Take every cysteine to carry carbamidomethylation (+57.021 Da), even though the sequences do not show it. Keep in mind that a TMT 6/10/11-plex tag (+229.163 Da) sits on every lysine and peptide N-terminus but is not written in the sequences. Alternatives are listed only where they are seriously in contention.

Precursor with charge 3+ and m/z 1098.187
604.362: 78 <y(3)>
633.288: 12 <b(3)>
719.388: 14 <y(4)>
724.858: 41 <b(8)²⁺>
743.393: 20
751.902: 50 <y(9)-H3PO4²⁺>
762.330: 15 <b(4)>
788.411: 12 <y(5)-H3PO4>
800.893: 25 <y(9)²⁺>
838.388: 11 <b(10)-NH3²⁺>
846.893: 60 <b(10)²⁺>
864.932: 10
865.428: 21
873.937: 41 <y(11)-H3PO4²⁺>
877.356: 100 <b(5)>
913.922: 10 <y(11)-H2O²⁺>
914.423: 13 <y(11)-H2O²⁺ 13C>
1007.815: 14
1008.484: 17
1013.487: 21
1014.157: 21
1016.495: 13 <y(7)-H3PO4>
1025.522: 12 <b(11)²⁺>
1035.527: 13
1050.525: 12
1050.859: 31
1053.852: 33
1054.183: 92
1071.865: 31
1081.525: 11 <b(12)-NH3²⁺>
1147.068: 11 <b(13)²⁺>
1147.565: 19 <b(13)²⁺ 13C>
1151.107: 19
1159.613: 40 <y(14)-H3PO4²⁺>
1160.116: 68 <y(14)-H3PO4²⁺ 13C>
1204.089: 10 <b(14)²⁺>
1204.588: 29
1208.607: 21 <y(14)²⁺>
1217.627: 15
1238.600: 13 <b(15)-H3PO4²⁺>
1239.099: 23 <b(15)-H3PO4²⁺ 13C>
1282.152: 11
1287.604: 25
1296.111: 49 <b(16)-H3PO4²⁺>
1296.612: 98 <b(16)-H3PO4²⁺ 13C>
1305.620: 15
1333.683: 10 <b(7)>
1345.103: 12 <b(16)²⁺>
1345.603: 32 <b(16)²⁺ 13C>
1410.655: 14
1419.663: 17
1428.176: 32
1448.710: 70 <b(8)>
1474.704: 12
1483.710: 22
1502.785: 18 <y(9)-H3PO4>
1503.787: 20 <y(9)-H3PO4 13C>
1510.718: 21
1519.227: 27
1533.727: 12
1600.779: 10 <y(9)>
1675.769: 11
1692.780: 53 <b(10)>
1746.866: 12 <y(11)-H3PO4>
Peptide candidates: {"NCEEDVKDEDKENNS[Phospho]DNNK": "99%"}
Molecular formula: C119[13C]16H219N32[15N]4O54PS | Share of listed intensity explained: 64% | Protein match: HECT-type E3 ubiquitin transferase (PF3D7_0704600, C0H4K6)

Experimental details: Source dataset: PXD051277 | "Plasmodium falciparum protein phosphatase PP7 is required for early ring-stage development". The sample was obtained from Plasmodium falciparum 3D7. The proteins underwent trypsin digestion. Fragmentation by CID; spectra measured on Orbitrap Eclipse.